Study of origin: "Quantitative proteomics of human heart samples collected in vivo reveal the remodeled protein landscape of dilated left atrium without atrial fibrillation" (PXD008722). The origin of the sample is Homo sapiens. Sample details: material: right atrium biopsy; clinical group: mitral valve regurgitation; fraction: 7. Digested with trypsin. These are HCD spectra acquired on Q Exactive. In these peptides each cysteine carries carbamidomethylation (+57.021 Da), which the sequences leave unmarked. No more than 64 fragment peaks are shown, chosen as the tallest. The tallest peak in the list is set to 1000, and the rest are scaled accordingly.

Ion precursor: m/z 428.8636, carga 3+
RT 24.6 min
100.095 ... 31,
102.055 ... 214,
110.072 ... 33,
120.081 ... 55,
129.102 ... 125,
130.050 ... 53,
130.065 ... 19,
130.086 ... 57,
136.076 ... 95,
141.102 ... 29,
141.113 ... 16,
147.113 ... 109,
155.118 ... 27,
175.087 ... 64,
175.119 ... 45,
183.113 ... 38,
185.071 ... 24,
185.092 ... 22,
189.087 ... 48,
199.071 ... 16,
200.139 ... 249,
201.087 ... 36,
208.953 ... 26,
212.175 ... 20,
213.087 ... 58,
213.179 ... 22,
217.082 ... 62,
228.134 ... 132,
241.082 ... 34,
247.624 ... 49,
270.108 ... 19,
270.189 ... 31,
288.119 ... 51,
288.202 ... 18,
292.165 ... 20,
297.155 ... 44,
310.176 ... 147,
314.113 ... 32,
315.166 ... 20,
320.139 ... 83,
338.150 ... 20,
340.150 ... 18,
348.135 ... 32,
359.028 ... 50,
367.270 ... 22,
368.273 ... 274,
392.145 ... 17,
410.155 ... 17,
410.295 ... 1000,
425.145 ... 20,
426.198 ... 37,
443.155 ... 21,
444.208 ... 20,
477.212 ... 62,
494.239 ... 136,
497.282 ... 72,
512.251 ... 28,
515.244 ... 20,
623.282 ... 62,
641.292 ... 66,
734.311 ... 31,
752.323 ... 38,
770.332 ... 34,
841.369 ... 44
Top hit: NISEAEEW(+15.99)YK
Match confidence: 90%
Modified residues: oxidation on W8
Elemental formula: C57H81N13O21
Calculated mass: 1283.5670 Da
Error: +1.5 ppm
Intensity explained: 40%
Bond coverage: 8 of 9
Source protein: Desmin (DES, P17661)
Organism: Homo sapiens
Observed mass: 1283.569 Da
Marked peaks: 102.055 = Imm-E, 129.102 = y1-H2O, 130.086 = y1-NH3, 136.076 = Imm-Y, 147.113 = y1, 200.139 = a2, 228.134 = b2, 270.108 = int SEA-H2O, 288.119 = int SEA, 292.165 = y2-H2O, 297.155 = b3-H2O, 310.176 = y2, 315.166 = b3, 426.198 = b4-H2O, 444.208 = b4, 494.239 = y3-H2O, 512.251 = y3, 515.244 = b5, 623.282 = y4-H2O, 641.292 = y4, 752.323 = y5-H2O, 770.332 = y5, 841.369 = y6